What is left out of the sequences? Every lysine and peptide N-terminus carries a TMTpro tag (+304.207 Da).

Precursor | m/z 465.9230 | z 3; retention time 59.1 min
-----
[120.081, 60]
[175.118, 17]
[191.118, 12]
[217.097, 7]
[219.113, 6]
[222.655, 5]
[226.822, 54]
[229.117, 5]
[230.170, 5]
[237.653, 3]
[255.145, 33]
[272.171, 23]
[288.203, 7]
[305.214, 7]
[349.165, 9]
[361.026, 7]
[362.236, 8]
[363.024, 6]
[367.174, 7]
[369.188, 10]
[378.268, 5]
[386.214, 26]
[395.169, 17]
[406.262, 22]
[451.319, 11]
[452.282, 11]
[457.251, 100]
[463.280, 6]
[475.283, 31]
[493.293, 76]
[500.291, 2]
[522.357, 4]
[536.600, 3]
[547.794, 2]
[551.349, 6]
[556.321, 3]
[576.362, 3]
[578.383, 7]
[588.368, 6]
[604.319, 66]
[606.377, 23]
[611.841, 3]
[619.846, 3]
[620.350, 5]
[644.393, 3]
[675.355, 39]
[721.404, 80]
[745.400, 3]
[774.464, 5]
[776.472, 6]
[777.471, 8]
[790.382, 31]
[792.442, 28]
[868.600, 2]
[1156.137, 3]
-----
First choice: TSLDAFANPR (99%)
Modified residues: only the fixed ones | Monoisotopic mass: 1394.7479 Da | Precursor error: -0.5 ppm | Bond coverage: 9 of 9 | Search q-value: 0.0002 | Protein's organism: Bdellovibrio bacteriovorus | Measured neutral mass: 1394.747 Da | Order taken from the database: none
Explained peaks: 120.081: Imm-F, 175.118: y1, 191.118: internal AF-CO, 219.113: internal AF, 229.117: internal LD, 255.145: y2-NH3, 272.171: y2, 305.214: whole tag, 369.188: y3-NH3, 378.268: a1, 386.214: y3, 406.262: b1, 457.251: y4, 475.283: b2-H2O, 493.293: b2, 578.383: a3, 588.368: b3-H2O, 604.319: y5, 606.377: b3, 675.355: y6, 721.404: b4, 790.382: y7, 792.442: b5

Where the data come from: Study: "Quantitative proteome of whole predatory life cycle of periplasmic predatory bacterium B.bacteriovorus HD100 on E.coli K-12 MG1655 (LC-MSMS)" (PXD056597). The sample was taken from Bdellovibrio bacteriovorus HD100. Conditions of this sample: strain: HD100 and K-12 MG1655; material: cell pellet; genotype: wild type; medium: Ca/HEPES buffer. The protease used was trypsin. The data come from Orbitrap Fusion Lumos.